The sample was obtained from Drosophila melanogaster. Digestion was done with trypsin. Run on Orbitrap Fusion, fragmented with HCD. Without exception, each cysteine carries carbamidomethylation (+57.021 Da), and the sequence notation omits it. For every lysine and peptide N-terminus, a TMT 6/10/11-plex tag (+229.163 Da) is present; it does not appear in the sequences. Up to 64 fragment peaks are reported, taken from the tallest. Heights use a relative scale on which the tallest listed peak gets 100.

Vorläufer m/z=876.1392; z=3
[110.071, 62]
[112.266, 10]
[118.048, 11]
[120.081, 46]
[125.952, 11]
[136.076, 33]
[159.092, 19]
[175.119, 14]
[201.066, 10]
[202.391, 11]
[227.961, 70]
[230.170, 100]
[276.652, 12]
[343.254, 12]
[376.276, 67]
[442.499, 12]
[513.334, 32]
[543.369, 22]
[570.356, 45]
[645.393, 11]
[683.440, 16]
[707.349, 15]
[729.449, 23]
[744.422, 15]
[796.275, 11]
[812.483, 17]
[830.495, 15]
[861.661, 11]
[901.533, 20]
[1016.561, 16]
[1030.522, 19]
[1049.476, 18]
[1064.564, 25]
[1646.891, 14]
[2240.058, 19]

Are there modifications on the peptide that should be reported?
Negative.

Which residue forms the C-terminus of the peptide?
The residue is lysine (K).

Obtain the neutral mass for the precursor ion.
The calculation (m/z − 1.00728) × 3 returns 2625.396 Da.

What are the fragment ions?
376.276: y1 +K
513.334: y2 +H
570.356: y3 +G
683.440: y4 +I
812.483: y5 +E
343.254: b1 +I
543.369: b3 +SI
729.449: b4 +W
830.495: b5 +T
901.533: b6 +A
1016.561: b7 +D
110.071: imm(H)
159.092: imm(W)
230.170: intact tag

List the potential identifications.
ISIWTADGNNEEAALEIGHK (prob. 0.90)

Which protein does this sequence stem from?
Eukaryotic translation initiation factor 4E1 (eIF4E1, P48598), residues 205 to 224.

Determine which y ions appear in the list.
y1, y2, y3, y4 and y5.

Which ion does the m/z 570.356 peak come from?
The peak at m/z 570.356 is assigned to y3, which represents the last 3 residues (GHK), charge 1+.